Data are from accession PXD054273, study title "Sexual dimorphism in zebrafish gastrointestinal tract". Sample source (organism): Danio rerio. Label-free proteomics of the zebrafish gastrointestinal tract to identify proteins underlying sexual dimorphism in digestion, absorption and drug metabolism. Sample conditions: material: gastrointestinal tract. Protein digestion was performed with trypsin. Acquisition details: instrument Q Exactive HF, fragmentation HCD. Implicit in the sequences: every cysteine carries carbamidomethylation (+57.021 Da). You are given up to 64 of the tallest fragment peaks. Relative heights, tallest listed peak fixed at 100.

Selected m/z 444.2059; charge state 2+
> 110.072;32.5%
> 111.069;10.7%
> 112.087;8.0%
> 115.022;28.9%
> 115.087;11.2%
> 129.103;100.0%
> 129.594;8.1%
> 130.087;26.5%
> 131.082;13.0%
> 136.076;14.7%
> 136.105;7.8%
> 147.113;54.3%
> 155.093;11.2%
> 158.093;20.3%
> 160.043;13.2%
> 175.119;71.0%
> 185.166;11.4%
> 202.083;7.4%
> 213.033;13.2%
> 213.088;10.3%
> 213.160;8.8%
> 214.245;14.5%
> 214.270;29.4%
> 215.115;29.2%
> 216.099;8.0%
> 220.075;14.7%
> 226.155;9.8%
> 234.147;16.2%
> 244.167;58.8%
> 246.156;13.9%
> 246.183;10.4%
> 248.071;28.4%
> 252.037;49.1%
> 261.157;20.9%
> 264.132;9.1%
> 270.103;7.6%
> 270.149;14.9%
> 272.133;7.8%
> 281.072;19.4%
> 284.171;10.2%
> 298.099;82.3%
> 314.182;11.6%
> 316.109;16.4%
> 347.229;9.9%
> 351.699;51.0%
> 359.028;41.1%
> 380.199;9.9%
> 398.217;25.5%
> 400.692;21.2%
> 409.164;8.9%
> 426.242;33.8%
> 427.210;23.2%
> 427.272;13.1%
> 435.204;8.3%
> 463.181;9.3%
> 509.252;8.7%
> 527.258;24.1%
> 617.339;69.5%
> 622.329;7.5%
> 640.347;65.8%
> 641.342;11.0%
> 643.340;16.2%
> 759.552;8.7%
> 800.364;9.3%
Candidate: SCLEHGGK
Confidence: very strong
Modifications: only the fixed ones
Explained intensity: 32%
Bond coverage: 6 of 7
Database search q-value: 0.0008
Observed mass: 886.397 Da
Peak annotations: y1 at 147.113, y3 at 261.157, y4 at 398.217, y5 at 527.258, y5^2+ at 264.132, y6 at 640.347, y7 at 800.364, y7^2+ at 400.692, b2 at 248.071, y1-H2O at 129.103, y1-NH3 at 130.087, y5-H2O at 509.252, y6-H2O at 622.329, a2 at 220.075, prec-H2O^2+ at 435.204, Imm-H at 110.072